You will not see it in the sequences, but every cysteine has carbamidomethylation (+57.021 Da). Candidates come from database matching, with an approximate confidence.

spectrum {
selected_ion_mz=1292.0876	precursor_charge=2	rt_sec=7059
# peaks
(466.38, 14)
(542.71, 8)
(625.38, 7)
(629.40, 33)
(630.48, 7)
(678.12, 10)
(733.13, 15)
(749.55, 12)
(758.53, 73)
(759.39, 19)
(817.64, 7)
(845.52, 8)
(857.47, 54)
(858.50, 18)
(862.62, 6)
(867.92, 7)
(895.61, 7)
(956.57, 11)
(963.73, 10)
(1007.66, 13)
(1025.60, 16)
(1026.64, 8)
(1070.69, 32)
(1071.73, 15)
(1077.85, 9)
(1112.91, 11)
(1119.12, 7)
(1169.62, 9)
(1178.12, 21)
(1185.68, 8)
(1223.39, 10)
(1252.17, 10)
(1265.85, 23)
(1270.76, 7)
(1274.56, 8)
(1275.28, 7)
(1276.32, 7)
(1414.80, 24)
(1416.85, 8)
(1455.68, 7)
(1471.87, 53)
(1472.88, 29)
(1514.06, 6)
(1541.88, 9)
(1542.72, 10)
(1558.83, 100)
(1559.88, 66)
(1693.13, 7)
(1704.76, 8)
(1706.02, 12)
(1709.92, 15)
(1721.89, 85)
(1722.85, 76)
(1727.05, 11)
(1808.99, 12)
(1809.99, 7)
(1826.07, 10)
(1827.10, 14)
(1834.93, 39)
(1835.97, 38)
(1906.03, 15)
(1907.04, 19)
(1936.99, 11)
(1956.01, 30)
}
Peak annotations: y3 (466.38), y4 (629.40), y4 13C (630.48), b7 (749.55), y5 (758.53), y5 13C (759.39), b8-NH3 (845.52), y6 (857.47), y6 13C (858.50), b8 (862.62), y7 (956.57), b9-H2O (1007.66), b9 (1025.60), b9 13C (1026.64), y8 (1070.69), y8 13C (1071.73), b11 (1169.62), y20 2+ (1178.12), y9 (1185.68), b12-H2O (1265.85), y11 (1414.80), y12 (1471.87), y12 13C (1472.88), y13-NH3 (1541.88), y13-NH3 13C (1542.72), y13 (1558.83), y13 13C (1559.88), y14-NH3 (1704.76), b16-NH3 (1709.92), y14 (1721.89), y14 13C (1722.85), b17-NH3 (1808.99), b17-NH3 13C (1809.99), b17 (1826.07), y15 (1834.93), y15 13C (1835.97), y16 (1906.03), y16 13C (1907.04), b18-H2O (1936.99)
Ranking:
- IDTNSFALYSGNDDNVVEYYQR - 0.99
PTMs: none
Error: +1.7 ppm
Bonds covered: 14 of 21
From protein: 4-hydroxy-tetrahydrodipicolinate synthase (dapA, A6QGU6)
Protein positions: 179-200
Protein's organism: Staphylococcus aureus
Precursor neutral mass: 2582.161 Da
Order not shown by the fragments: I1-D2, T3-F6, N12-D13, Y20-R22

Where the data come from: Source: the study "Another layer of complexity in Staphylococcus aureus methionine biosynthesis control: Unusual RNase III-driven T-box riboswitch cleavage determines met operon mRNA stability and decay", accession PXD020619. The sample was taken from Staphylococcus aureus subsp. aureus str. Newman. The digesting enzyme was trypsin. MS2 fragmentation method: CID. Low-resolution MS/MS; allow 0.5 m/z on fragment masses.